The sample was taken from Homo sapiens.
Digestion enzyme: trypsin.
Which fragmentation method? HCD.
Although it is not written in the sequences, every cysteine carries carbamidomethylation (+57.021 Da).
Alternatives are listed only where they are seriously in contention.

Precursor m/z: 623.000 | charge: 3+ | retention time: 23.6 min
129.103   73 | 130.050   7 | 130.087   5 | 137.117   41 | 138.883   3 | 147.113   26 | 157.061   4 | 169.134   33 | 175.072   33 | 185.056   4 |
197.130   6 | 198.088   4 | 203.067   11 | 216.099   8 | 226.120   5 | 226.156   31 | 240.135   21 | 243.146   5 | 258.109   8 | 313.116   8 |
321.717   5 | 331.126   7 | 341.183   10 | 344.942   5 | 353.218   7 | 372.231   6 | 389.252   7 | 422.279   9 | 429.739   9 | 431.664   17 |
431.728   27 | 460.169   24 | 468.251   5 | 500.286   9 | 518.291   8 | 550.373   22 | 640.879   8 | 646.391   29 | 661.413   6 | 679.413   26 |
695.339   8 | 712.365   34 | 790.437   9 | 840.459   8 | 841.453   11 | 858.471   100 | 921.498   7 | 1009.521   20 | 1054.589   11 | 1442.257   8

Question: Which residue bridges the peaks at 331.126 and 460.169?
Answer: The observed gap, 129.043, agrees with the residue mass of glutamate (E), 129.043.

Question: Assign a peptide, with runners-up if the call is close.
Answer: DSQEKPKPVPDKENKK [very high]

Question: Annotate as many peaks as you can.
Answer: 129.103 -> y1-H2O, 130.087 -> y1-NH3, 147.113 -> y1, 169.134 -> internal PV-CO, 175.072 -> a2, 185.056 -> b2-H2O, 197.130 -> internal PV, 198.088 -> internal SQ-H2O, 203.067 -> b2, 216.099 -> internal SQ, 226.156 -> internal KP, 243.146 -> internal NK, 258.109 -> internal QE, 313.116 -> b3-H2O, 331.126 -> b3, 341.183 -> internal PDK, 389.252 -> y3, 422.279 -> internal PKPV, 429.739 -> y7^2, 460.169 -> b4, 500.286 -> y4-H2O, 518.291 -> y4, 646.391 -> y5, 712.365 -> internal PDKENK, 840.459 -> y7-H2O, 858.471 -> y7, 1054.589 -> y9